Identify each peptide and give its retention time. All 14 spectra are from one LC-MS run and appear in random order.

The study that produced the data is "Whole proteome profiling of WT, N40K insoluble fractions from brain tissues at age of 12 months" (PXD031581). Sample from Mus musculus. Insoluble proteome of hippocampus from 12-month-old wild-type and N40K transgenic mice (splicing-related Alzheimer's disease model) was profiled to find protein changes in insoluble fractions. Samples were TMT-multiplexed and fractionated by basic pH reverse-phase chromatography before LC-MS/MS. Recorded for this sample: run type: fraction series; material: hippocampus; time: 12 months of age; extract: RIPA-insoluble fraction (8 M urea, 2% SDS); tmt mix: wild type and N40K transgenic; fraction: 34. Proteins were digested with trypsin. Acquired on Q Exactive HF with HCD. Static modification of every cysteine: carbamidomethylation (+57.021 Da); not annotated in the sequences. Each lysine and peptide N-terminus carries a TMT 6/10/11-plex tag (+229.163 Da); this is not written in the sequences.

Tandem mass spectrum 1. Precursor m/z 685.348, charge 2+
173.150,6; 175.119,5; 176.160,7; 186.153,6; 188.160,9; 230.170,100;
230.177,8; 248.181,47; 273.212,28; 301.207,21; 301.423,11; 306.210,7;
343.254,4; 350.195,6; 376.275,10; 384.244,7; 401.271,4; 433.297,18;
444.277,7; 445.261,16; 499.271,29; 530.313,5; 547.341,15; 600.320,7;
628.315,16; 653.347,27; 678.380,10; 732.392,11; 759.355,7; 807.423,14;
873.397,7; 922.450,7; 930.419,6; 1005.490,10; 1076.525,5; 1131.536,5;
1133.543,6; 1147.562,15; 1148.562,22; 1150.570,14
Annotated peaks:
- 376.275: y1 +K
- 433.297: y2 +G
- 547.341: y3 +N
- 678.380: y4 +M
- 807.423: y5 +E
- 922.450: y6 +D
- 301.207: b1 +A
- 530.313: y3-NH3
- 1005.490: y7-CH4SO
- 384.244: b2-CH4SO
- 499.271: b3-CH4SO
- 628.315: b4-CH4SO
- 759.355: b5-CH4SO
- 873.397: b6-CH4SO
- 930.419: b7-CH4SO
- 273.212: a1
- 653.347: prec-CH4SO++
- 230.170: cleaved tag
Top hit: AM(ox)DEMNGK [99%]
Recorded at 23.5 min

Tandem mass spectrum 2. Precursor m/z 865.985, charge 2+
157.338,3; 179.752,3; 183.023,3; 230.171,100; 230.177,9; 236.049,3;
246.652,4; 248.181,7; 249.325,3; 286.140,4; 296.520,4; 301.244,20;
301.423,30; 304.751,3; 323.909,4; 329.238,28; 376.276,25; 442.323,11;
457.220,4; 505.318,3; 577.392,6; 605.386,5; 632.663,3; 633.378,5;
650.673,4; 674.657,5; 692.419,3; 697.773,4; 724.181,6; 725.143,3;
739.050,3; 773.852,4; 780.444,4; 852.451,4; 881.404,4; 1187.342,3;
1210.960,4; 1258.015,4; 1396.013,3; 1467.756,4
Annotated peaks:
- 376.276: y1 +K
- 505.318: y2 +E
- 633.378: y4 +GA
- 780.444: y5 +F
- 329.238: b1 +V
- 442.323: b2 +L
- 605.386: b3 +Y
- 692.419: b4 +S
- 852.451: b5 +C
- 301.244: a1
- 577.392: a3
- 230.171: cleaved tag
Top hit: VLYSCVFGAEK [99%]
Recorded at 77.7 min

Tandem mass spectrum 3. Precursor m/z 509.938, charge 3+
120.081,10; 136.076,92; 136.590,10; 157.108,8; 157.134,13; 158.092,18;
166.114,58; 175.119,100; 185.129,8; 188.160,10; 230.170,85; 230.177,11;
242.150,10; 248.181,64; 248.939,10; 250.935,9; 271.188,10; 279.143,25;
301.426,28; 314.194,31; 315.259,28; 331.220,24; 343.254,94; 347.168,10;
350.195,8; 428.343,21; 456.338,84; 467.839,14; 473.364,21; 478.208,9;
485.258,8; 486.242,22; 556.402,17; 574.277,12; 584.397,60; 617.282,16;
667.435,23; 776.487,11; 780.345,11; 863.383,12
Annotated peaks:
- 175.119: y1 +R
- 331.220: y2 +R
- 166.114: y2++
- 343.254: b1 +L
- 456.338: b2 +I
- 584.397: b3 +Q
- 157.108: y1-H2O
- 158.092: y1-NH3
- 314.194: y2-NH3
- 485.258: y4-H2O
- 486.242: y4-NH3
- 617.282: y5-NH3
- 780.345: y6-NH3
- 667.435: b4-CH4SO
- 315.259: a1
- 428.343: a2
- 556.402: a3
- 242.150: int IQ
- 136.076: Imm-Y
- 230.170: cleaved tag
Top hit: LIQM(ox)YMGDRR [99%]
Recorded at 43.3 min

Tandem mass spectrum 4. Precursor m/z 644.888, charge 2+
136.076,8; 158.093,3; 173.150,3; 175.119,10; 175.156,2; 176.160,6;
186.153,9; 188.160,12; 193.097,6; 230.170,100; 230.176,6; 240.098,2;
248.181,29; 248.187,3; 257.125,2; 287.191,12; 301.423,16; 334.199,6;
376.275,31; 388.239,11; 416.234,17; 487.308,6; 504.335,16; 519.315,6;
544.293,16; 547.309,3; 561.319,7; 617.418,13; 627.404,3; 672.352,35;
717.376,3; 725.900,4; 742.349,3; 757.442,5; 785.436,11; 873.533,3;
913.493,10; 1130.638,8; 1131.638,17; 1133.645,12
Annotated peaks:
- 376.275: y1 +K
- 504.335: y2 +Q
- 617.418: y3 +I
- 873.533: y5 +QQ
- 287.191: b1 +G
- 416.234: b2 +E
- 544.293: b3 +Q
- 672.352: b4 +Q
- 785.436: b5 +I
- 913.493: b6 +Q
- 487.308: y2-NH3
- 388.239: a2
- 757.442: a5
- 230.170: cleaved tag
Top hit: GEQQIQK [99%]
Recorded at 24.1 min

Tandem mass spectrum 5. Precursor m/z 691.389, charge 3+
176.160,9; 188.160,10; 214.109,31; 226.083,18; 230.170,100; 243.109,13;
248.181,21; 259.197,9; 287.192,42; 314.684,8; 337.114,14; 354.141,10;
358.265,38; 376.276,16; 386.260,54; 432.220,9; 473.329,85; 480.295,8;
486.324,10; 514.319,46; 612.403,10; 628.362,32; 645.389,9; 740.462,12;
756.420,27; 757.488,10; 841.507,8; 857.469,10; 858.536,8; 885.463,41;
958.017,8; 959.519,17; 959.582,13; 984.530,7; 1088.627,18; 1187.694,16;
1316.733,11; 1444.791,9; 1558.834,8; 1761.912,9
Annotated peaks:
- 376.276: y1 +K
- 473.329: y2 +P
- 757.488: y5 +GAR
- 858.536: y6 +T
- 959.582: y7 +T
- 480.295: y7++
- 1088.627: y8 +E
- 1187.694: y9 +V
- 1316.733: y10 +E
- 1444.791: y11 +Q
- 1558.834: y12 +N
- 287.192: b1 +G
- 386.260: b2 +V
- 514.319: b3 +Q
- 628.362: b4 +N
- 756.420: b5 +Q
- 885.463: b6 +E
- 984.530: b7 +V
- 612.403: y3-NH3
- 740.462: y5-NH3
- 841.507: y6-NH3
- 259.197: a1
- 358.265: a2
- 486.324: a3
- 857.469: a6
- 243.109: int QN
- 230.170: cleaved tag
Top hit: GVQNQEVETTGARPK [99%]
Recorded at 25.3 min

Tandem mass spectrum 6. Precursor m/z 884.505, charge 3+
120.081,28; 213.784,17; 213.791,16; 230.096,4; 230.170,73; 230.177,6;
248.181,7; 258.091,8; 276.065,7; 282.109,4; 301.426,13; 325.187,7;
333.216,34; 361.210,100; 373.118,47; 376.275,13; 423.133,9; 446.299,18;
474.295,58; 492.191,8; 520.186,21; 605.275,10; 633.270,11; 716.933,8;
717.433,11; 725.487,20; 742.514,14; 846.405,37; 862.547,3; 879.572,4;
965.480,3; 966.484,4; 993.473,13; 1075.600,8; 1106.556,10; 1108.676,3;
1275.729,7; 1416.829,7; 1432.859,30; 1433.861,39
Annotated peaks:
- 376.275: y1 +K
- 742.514: y4 +PIR
- 879.572: y5 +H
- 1108.676: y7 +TQ
- 1432.859: y10 +PVQ
- 716.933: y10++
- 361.210: b1 +M
- 474.295: b2 +I
- 846.405: b5 +PCD
- 993.473: b6 +F
- 1106.556: b7 +L
- 725.487: y4-NH3
- 862.547: y5-NH3
- 333.216: a1
- 446.299: a2
- 965.480: a6
- 230.096: int PC-CO
- 258.091: int PC
- 276.065: int CD
- 325.187: int PVQ
- 373.118: int PCD
- 423.133: int CDF
- 520.186: int PCDF
- 633.270: int PCDFL
- 120.081: Imm-F
- 230.170: cleaved tag
- 717.433: y10++ isotope
- 966.484: a6 isotope
- 1433.861: y10 isotope
Top hit: MIPCDFLIPVQTQHPIRK [99%]
Recorded at 89.4 min

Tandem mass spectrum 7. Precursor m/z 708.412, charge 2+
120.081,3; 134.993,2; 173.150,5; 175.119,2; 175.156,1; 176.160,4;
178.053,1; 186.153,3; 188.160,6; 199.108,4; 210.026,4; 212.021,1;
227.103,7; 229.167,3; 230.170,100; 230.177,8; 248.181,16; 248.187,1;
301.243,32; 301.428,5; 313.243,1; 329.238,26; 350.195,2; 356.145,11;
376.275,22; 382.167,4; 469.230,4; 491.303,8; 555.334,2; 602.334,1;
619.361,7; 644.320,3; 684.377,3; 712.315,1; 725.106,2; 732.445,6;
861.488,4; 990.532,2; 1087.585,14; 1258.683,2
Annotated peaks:
- 376.275: y1 +K
- 491.303: y2 +D
- 619.361: y3 +Q
- 732.445: y4 +L
- 861.488: y5 +E
- 990.532: y6 +E
- 1087.585: y7 +P
- 329.238: b1 +V
- 555.334: b3 +PE
- 684.377: b4 +E
- 602.334: y3-NH3
- 301.243: a1
- 356.145: int PEE
- 469.230: int PEEL
- 712.315: int PEELQD
- 230.170: cleaved tag
Top hit: VPEELQDK [99%]
Recorded at 43.5 min

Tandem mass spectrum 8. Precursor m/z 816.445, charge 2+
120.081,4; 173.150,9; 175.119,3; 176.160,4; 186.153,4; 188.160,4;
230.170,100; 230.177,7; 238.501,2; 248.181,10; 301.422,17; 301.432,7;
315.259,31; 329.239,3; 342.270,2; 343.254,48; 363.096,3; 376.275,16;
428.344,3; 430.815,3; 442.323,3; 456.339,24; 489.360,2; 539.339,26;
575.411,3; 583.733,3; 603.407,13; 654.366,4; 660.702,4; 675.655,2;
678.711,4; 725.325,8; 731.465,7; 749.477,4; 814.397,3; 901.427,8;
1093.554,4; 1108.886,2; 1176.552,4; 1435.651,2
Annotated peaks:
- 376.275: y1 +K
- 539.339: y2 +Y
- 654.366: y3 +D
- 814.397: y4 +C
- 901.427: y5 +S
- 1176.552: y7 +FQ
- 343.254: b1 +L
- 456.339: b2 +I
- 603.407: b3 +F
- 731.465: b4 +Q
- 1093.554: b7 +SCD
- 315.259: a1
- 428.344: a2
- 575.411: a3
- 363.096: int SCD
- 120.081: Imm-F
- 230.170: cleaved tag
Top hit: LIFQSCDYK [99%]
Recorded at 65.9 min

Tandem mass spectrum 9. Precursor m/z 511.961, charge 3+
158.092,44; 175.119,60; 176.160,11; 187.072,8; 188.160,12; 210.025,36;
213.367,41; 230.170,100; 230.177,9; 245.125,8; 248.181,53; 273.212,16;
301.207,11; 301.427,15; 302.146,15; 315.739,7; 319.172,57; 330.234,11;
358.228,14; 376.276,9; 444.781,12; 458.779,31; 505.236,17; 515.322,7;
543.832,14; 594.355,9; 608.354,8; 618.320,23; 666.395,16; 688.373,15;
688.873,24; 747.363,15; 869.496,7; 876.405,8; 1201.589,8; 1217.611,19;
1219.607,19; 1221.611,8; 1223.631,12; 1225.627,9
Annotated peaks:
- 175.119: y1 +R
- 319.172: y3 +GS
- 505.236: y5 +GE
- 618.320: y6 +L
- 747.363: y7 +E
- 876.405: y8 +E
- 301.207: b1 +A
- 458.779: b4++ +KEE
- 515.322: b5++ +L
- 543.832: b6++ +G
- 608.354: b7++ +E
- 158.092: y1-NH3
- 245.125: y2-NH3
- 302.146: y3-NH3
- 273.212: a1
- 187.072: int GE
- 230.170: cleaved tag
Top hit: AKEELGEGSR [99%]
Recorded at 23.3 min

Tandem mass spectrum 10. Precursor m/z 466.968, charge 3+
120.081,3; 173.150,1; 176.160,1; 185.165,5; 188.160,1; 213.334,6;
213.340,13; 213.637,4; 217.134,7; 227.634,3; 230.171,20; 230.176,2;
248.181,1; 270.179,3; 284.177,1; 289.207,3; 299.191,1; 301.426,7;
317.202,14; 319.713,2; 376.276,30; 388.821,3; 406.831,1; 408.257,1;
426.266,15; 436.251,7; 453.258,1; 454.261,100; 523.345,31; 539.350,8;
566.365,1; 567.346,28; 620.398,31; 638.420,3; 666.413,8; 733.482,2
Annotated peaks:
- 376.276: y1 +K
- 523.345: y2 +F
- 620.398: y3 +P
- 733.482: y4 +I
- 317.202: b1 +S
- 454.261: b2 +H
- 227.634: b2++
- 567.346: b3 +I
- 284.177: b3++
- 666.413: b4 +V
- 436.251: b2-H2O
- 289.207: a1
- 426.266: a2
- 539.350: a3
- 638.420: a4
- 120.081: Imm-F
- 230.171: cleaved tag
Top hit: SHIVIPFK [99%]
Recorded at 60.2 min

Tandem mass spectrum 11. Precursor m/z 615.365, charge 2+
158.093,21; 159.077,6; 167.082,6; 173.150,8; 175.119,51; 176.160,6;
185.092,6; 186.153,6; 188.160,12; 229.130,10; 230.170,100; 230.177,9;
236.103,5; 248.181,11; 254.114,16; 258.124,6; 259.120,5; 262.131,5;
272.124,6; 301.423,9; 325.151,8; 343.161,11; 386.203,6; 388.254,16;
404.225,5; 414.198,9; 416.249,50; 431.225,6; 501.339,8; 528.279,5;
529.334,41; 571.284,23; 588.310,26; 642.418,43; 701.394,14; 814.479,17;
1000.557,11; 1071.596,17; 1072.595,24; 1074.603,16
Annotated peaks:
- 175.119: y1 +R
- 404.225: y4 +SAA
- 588.310: y6 +PS
- 701.394: y7 +L
- 814.479: y8 +I
- 416.249: b1 +W
- 529.334: b2 +I
- 642.418: b3 +L
- 158.093: y1-NH3
- 229.130: y2-NH3
- 571.284: y6-NH3
- 388.254: a1
- 501.339: a2
- 159.077: int SA
- 167.082: int PS-H2O
- 185.092: int PS
- 254.114: int PSS-H2O
- 272.124: int PSS
- 343.161: int PSSA
- 414.198: int PSSAA
- 230.170: cleaved tag
Top hit: WILPSSAAR [99%]
Recorded at 58.0 min

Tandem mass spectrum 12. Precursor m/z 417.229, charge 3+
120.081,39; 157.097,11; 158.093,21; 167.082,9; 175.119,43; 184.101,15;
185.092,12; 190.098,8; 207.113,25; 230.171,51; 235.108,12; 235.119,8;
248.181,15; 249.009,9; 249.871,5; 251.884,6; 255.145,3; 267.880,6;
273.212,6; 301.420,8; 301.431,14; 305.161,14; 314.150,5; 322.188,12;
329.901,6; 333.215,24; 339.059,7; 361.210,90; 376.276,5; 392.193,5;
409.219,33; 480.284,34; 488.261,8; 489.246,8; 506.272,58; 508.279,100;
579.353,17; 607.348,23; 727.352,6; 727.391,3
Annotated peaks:
- 175.119: y1 +R
- 322.188: y2 +F
- 409.219: y3 +S
- 506.272: y4 +P
- 361.210: b1 +M
- 508.279: b2 +F
- 607.348: b3 +V
- 158.093: y1-NH3
- 305.161: y2-NH3
- 392.193: y3-NH3
- 488.261: y4-H2O
- 489.246: y4-NH3
- 333.215: a1
- 480.284: a2
- 579.353: a3
- 157.097: int PS-CO
- 167.082: int PS-H2O
- 185.092: int PS
- 207.113: int SF-CO
- 235.108: int SF
- 235.119: int HP
- 120.081: Imm-F
- 230.171: cleaved tag
Top hit: MFVHPSFR [99%]
Recorded at 43.9 min

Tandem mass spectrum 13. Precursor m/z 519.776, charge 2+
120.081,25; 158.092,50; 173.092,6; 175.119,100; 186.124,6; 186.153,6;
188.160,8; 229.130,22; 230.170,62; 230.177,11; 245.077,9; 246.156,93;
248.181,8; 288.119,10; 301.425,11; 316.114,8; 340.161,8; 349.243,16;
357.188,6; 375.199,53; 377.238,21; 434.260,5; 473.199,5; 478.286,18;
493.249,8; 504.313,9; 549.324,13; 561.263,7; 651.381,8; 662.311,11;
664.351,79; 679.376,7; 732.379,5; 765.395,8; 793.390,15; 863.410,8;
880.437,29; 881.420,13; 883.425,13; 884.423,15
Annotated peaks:
- 175.119: y1 +R
- 246.156: y2 +A
- 375.199: y3 +E
- 561.263: y5 +AD
- 662.311: y6 +T
- 377.238: b1 +F
- 478.286: b2 +T
- 549.324: b3 +A
- 664.351: b4 +D
- 793.390: b5 +E
- 158.092: y1-NH3
- 229.130: y2-NH3
- 357.188: y3-H2O
- 473.199: y4-NH3
- 349.243: a1
- 765.395: a5
- 173.092: int TA
- 245.077: int DE
- 288.119: int TAD
- 316.114: int ADE
- 120.081: Imm-F
- 230.170: cleaved tag
Top hit: FTADEAR [99%]
Recorded at 24.6 min

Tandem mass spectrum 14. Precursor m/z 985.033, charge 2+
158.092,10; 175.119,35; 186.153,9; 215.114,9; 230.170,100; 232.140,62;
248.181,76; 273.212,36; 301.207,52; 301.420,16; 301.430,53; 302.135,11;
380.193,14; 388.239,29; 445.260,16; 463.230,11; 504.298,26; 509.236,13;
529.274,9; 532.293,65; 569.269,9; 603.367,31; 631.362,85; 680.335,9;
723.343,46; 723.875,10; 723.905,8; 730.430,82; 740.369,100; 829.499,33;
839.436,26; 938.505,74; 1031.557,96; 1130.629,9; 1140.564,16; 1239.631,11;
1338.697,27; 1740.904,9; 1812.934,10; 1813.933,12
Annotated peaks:
- 175.119: y1 +R
- 232.140: y2 +G
- 529.274: y5 +PAE
- 740.369: y8 +PGG
- 839.436: y9 +V
- 938.505: y10 +V
- 1140.564: y12 +SD
- 1239.631: y13 +V
- 1338.697: y14 +V
- 301.207: b1 +A
- 388.239: b2 +S
- 445.260: b3 +G
- 532.293: b4 +S
- 631.362: b5 +V
- 730.430: b6 +V
- 829.499: b7 +V
- 1031.557: b9 +SD
- 1130.629: b10 +V
- 158.092: y1-NH3
- 215.114: y2-NH3
- 569.269: y6-NH3
- 723.343: y8-NH3
- 273.212: a1
- 504.298: a4
- 603.367: a5
- 302.135: int VSD
- 380.193: int PGGPA
- 509.236: int PGGPAE
- 230.170: cleaved tag
Top hit: ASGSVVVSDVVPGGPAEGR [99%]
Recorded at 50.3 min